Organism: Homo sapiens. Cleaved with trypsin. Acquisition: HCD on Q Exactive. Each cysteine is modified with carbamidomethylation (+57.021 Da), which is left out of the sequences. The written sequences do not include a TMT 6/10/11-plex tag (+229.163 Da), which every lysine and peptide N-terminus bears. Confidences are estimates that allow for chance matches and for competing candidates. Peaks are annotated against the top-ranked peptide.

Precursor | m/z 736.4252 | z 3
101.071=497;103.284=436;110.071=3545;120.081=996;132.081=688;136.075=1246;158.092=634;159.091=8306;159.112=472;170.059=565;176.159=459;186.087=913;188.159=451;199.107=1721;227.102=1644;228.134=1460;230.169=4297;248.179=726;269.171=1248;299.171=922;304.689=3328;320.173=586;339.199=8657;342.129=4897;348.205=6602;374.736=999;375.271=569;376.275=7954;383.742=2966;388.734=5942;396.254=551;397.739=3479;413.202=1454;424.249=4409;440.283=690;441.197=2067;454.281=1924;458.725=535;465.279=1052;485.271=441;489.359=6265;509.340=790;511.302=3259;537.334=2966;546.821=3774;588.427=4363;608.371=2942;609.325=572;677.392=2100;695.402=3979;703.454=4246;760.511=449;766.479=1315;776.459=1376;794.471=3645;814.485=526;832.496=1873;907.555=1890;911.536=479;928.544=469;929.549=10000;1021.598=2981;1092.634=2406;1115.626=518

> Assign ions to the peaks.
y1 +K at 376.275; y2 +I at 489.359; y3 +V at 588.427; y4 +D at 703.454; y5 +E at 832.496; y6 +P at 929.549; y6++ at 465.279; y7 +W at 1115.626; b2 +GH at 424.249; b3 +I at 537.334; b3++ at 269.171; b4 +A at 608.371; b4++ at 304.689; b5 +S at 695.402; b5++ at 348.205; b6 +V at 794.471; b6++ at 397.739; b7 +L at 907.555; b7++ at 454.281; b8 +N at 1021.598; b8++ at 511.302; b9 +A at 1092.634; b9++ at 546.821; y5-H2O at 814.485; y6-H2O at 911.536; b5-H2O at 677.392; b5-H2O++ at 339.199; b6-H2O at 776.459; b6-H2O++ at 388.734; a2 at 396.254; a3 at 509.340; a6 at 766.479; internal NA-CO at 158.092; internal NA at 186.087; internal PE-CO at 199.107; internal PE at 227.102; internal LN at 228.134; internal LNA at 299.171; internal PED at 342.129; internal PEDV at 441.197; immonium H at 110.071; immonium W at 159.091; cleaved tag at 230.169

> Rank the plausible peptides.
GHIASVLNAWPEDVIK
Assignment confidence: near certain, 99%
Runners-up: none in contention